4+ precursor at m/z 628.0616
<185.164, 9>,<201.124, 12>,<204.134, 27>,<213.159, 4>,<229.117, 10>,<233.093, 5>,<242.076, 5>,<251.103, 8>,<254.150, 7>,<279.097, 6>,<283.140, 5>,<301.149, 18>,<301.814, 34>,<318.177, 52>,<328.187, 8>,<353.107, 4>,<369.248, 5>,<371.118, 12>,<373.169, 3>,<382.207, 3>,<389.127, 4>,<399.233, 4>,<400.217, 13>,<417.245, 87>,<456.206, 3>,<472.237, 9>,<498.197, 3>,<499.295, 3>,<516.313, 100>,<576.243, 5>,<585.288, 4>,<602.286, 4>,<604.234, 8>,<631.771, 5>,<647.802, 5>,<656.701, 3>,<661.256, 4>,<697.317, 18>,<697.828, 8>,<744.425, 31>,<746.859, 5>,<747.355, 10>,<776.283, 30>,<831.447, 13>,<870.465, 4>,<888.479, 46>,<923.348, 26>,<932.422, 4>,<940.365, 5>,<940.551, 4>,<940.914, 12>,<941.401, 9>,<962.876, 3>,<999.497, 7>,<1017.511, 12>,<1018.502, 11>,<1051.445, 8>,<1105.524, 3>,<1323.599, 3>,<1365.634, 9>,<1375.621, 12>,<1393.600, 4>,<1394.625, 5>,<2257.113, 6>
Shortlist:
- YDSTHGN(+0.98)FKGTIAVEGSDLVVNGK - 98%
Mods: deamidation on N7
Calculated mass: 2508.2132 Da
Matched intensity: 75%
Protein's organism: Sordaria macrospora
Precursor neutral mass: 2508.217 Da
What each peak is:
<185.164, 9> "int(LV-CO)",<201.124, 12> "int(VE-CO)",<204.134, 27> "y2",<213.159, 4> "int(LV)",<229.117, 10> "int(VE)",<233.093, 5> "unknown",<242.076, 5> "unknown",<251.103, 8> "a2",<254.150, 7> "unknown",<279.097, 6> "b2",<283.140, 5> "unknown",<301.149, 18> "y3-NH3",<301.814, 34> "unknown",<318.177, 52> "y3",<328.187, 8> "int(DLV)",<353.107, 4> "unknown",<369.248, 5> "unknown",<371.118, 12> "unknown",<373.169, 3> "int(VEGS)",<382.207, 3> "unknown",<389.127, 4> "int(EGSD)",<399.233, 4> "y4-H2O",<400.217, 13> "y4-NH3",<417.245, 87> "y4",<456.206, 3> "unknown",<472.237, 9> "unknown",<498.197, 3> "unknown",<499.295, 3> "unknown",<516.313, 100> "y5",<576.243, 5> "a5",<585.288, 4> "unknown",<602.286, 4> "unknown",<604.234, 8> "b5",<631.771, 5> "unknown",<647.802, 5> "unknown",<656.701, 3> "unknown",<661.256, 4> "b6",<697.317, 18> "b13(2+)",<697.828, 8> "unknown",<744.425, 31> "y7",<746.859, 5> "b14(2+)",<747.355, 10> "unknown",<776.283, 30> "b7",<831.447, 13> "y8",<870.465, 4> "y9-H2O",<888.479, 46> "y9",<923.348, 26> "b8",<932.422, 4> "unknown",<940.365, 5> "unknown",<940.551, 4> "unknown",<940.914, 12> "b18(2+)",<941.401, 9> "unknown",<962.876, 3> "unknown",<999.497, 7> "y10-H2O",<1017.511, 12> "y10",<1018.502, 11> "unknown",<1051.445, 8> "b9",<1105.524, 3> "unknown",<1323.599, 3> "unknown",<1365.634, 9> "unknown",<1375.621, 12> "b13-H2O",<1393.600, 4> "unknown",<1394.625, 5> "unknown",<2257.113, 6> "unknown"

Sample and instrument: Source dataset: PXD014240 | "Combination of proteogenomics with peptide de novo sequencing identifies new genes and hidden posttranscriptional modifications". organism=Sordaria macrospora. Experimental condition: strain: R19027 (wild type); genotype: wild type; genome: PRJNA391581; material: mycelium; time: 7 days; medium: BMM liquid medium; method: trypsin digestion, pH 8. The protein sample was treated with trypsin for digestion.